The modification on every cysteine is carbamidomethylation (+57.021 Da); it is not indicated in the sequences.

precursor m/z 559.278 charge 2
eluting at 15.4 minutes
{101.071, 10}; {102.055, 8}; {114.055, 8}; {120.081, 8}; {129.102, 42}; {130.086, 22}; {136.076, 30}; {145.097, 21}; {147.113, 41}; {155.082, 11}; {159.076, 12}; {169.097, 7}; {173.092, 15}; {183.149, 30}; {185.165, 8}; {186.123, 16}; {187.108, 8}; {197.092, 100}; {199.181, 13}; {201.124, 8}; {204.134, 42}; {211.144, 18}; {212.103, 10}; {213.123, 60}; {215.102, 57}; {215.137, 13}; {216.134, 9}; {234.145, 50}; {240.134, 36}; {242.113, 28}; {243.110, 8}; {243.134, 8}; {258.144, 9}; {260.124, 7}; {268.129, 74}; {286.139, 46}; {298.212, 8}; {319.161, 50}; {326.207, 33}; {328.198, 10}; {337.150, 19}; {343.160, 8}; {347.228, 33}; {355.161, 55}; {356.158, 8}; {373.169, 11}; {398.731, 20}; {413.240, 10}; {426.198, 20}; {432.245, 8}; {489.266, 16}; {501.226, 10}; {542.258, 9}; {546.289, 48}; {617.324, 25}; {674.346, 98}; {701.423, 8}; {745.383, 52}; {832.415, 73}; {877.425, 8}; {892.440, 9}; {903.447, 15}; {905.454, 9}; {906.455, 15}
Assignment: (ac)-ATASAGAGGIDGK
Assignment confidence: 99%
PTMs: acetylation on the N-terminus | Molecular formula: C45H76N14O19 | Intensity explained: 67% | Source protein: Mitochondrial 2-oxoglutarate/malate carrier protein (SLC25A11, Q02978) | Order not fixed by the main ion series: none
Fragment annotation:
114.055	b1
129.102	y1-H2O
130.086	y1-NH3
145.097	int(TA-CO)
147.113	y1
155.082	int(TA-H2O)
159.076	int(AS)
173.092	int(TA)
186.123	y2-H2O
187.108	a2
197.092	b2-H2O
204.134	y2
215.102	b2
242.113	int(TAS-H2O)
243.110	int(GAGG)
258.144	a3
260.124	int(TAS)
268.129	b3-H2O
286.139	b3
319.161	y3
343.160	int(GGID)
355.161	b4-H2O
373.169	b4
426.198	b5-H2O
432.245	y4
489.266	y5
501.226	b6
546.289	y6
617.324	y7
674.346	y8
745.383	y9
832.415	y10
903.447	y11

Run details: The sample was prepared from Homo sapiens. Sample details: method: Q Exactive, LC-MS/MS. Precursors were fragmented using HCD.